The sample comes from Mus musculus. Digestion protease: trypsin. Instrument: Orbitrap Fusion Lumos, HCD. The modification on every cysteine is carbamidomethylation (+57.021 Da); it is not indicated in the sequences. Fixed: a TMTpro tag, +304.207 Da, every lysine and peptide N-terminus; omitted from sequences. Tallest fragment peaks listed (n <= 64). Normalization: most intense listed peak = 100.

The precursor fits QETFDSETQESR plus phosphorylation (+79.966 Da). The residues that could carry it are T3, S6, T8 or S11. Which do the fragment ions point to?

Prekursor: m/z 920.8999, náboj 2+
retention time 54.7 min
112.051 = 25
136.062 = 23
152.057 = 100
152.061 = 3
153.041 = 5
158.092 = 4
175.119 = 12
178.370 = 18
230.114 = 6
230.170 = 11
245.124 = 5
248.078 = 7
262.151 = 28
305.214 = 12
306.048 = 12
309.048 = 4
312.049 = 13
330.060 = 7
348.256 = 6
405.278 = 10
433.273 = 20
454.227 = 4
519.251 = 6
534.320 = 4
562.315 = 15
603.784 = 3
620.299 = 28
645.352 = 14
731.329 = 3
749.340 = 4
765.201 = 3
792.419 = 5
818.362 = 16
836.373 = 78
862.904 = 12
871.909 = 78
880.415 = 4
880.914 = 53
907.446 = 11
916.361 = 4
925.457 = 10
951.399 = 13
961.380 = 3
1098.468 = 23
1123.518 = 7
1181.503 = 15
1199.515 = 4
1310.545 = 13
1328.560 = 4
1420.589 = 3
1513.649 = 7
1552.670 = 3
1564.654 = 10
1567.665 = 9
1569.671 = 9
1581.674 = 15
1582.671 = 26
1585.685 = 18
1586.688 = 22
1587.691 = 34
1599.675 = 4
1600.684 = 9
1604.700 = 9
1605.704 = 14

Site assignment: T3 (QET[+79.9663]FDSETQESR). Judged by y7 at 836.373, y8 at 951.399 and y9 at 1098.468, the fit is to T3 and not to S6. Placement on T3 fits y5 at 620.299, y7 at 836.373 and y9 at 1098.468; placement on T8 does not. The site that agrees with y2 at 262.151, y5 at 620.299 and y7 at 836.373 is T3 and not S11.

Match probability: 99%
Fragment annotation:
* 175.119 = y1
* 262.151 = y2
* 519.251 = y4
* 620.299 = y5
* 749.340 = y6
* 836.373 = y7
* 951.399 = y8
* 1098.468 = y9
* 433.273 = b1
* 562.315 = b2
* 158.092 = y1-NH3
* 245.124 = y2-NH3
* 731.329 = y6-H2O
* 818.362 = y7-H2O
* 1181.503 = y10-H3PO4
* 1310.545 = y11-H3PO4
* 645.352 = b3-H3PO4
* 792.419 = b4-H3PO4
* 907.446 = b5-H3PO4
* 1123.518 = b7-H3PO4
* 405.278 = a1
* 534.320 = a2
* 871.909 = parent-H3PO4^2
* 230.114 = internal TQ
* 305.214 = cleaved tag